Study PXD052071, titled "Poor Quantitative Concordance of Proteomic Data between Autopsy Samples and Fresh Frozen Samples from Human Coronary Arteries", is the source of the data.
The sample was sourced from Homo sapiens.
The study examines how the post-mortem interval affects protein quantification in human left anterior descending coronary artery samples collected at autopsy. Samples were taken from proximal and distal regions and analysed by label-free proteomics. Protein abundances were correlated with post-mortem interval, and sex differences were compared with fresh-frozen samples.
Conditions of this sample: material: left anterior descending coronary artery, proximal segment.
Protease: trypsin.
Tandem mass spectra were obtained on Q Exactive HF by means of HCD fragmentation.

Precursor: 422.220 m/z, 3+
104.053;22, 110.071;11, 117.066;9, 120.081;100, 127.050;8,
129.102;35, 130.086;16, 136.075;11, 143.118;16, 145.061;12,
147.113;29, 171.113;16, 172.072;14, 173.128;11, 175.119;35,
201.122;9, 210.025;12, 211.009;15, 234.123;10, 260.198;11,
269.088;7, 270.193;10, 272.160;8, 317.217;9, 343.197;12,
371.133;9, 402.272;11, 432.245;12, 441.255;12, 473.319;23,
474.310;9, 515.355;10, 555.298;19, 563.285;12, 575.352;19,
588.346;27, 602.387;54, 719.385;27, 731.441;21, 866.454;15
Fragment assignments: y1 +K 147.11; y2 +L 260.20; y3 +G 317.22; y4 +D 432.25; y5 +M 563.29; b2 +RI 270.19; b4 +GN 441.26; b5 +N 555.30; y1-H2O 129.10; y1-NH3 130.09; imm. M 104.05; imm. F 120.08
Peptide: RIGNNFMDGLK (99%)
Molecular formula: C54H89N17O16S
Theoretical neutral mass: 1263.6394 Da
Share of listed intensity explained: 39%
Bond coverage: 8 of 10
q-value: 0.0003
Protein match: Calponin-1 (CNN1, P51911)
Position in protein: 45-55
Species: Homo sapiens
Precursor neutral mass: 1263.638 Da
Residues the ladder does not order: R1-I2, G3-N4